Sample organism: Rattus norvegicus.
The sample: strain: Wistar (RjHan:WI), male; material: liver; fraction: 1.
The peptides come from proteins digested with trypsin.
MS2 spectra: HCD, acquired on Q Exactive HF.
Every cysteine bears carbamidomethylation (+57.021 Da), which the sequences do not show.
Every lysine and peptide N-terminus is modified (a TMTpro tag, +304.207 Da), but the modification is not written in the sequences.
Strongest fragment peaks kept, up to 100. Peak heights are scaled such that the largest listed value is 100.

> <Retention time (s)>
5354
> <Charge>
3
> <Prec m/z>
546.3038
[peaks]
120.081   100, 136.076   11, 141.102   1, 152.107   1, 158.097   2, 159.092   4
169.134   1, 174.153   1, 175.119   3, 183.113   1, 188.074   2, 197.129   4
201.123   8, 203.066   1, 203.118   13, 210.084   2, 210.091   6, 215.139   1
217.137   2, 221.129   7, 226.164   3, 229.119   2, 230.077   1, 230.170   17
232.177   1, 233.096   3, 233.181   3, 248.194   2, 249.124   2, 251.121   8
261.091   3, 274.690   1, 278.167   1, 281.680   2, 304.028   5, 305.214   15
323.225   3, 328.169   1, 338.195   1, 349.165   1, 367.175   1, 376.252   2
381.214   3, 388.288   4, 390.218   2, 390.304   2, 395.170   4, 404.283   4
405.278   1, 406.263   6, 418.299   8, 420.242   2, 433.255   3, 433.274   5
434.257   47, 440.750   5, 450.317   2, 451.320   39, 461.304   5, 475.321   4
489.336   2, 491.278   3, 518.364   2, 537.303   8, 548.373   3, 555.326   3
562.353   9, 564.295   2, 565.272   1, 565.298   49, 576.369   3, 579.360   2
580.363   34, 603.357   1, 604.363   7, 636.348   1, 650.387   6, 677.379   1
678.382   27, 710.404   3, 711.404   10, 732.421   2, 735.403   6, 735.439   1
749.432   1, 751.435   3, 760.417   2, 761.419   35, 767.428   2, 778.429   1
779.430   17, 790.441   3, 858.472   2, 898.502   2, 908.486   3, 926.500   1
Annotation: y1 = 451.320 | y1 2+ = 226.164 | y2 = 580.363 | y3 = 711.404 | y4 = 858.472 | b1 = 434.257 | b2 = 565.298 | b3 = 678.382 | b4 = 779.430 | b5 = 926.500 | y2-H2O = 562.353 | y2-H2O 2+ = 281.680 | b4-H2O = 761.419 | b5-H2O = 908.486 | a1 = 406.263 | a2 = 537.303 | a3 = 650.387 | a4 = 751.435 | a5 = 898.502 | internal-LT-H2O = 197.129 | internal-LT = 215.139 | internal-TF-CO = 221.129 | internal-ME-CO = 233.096 | internal-TF = 249.124 | internal-ME = 261.091 | Imm-F = 120.081 | intact tag = 305.214
Likeliest peptide: EMLTFMEK
Match probability: 99%
Mods: only the fixed ones; Molecular formula: C61[13C]14H123N11[15N]4O20S2; Calculated monoisotopic mass: 1635.8861 Da; Explained intensity: 67%; Cleavages seen: 7 of 7; Measured neutral mass: 1635.890 Da; Order taken from the database: none